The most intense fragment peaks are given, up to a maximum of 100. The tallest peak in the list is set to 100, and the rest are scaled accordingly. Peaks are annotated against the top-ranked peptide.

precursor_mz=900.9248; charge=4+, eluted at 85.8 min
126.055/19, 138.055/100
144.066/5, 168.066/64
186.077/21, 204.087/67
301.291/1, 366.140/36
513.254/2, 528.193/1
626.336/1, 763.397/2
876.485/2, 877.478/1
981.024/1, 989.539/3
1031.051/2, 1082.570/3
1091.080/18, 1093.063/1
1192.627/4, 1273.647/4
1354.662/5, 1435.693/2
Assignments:
y4	513.254
y5	626.336
y6	763.397
y7	876.485
HexNAc fragment oxonium	138.055
HexNAc fragment oxonium	144.066
HexNAc-2H2O oxonium	168.066
HexNAc-H2O oxonium	186.077
HexNAc oxonium	204.087
HexHexNAc oxonium	366.140
Hex2HexNAc oxonium	528.193
Y0^2	989.539
Y1^2	1091.080
Y2^2	1192.627
Y3^2	1273.647
Y4^2	1354.662
Y5^2	1435.693
Ranking:
* NSFNISNLLVLHLSHNR plus an N-glycan near 1623 Da; its composition is open	0.90

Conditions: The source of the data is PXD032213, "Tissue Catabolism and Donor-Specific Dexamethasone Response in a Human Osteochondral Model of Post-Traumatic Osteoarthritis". Sample organism: Homo sapiens. Experimental condition: material: articular cartilage; clinical group: normal (Collins grade 0-1); treatment: no treatment; time: 21 days culture; medium: low-glucose phenol red-free DMEM. enzyme=trypsin. The measurements used Q Exactive HF-X as the mass spectrometer and HCD for fragmentation.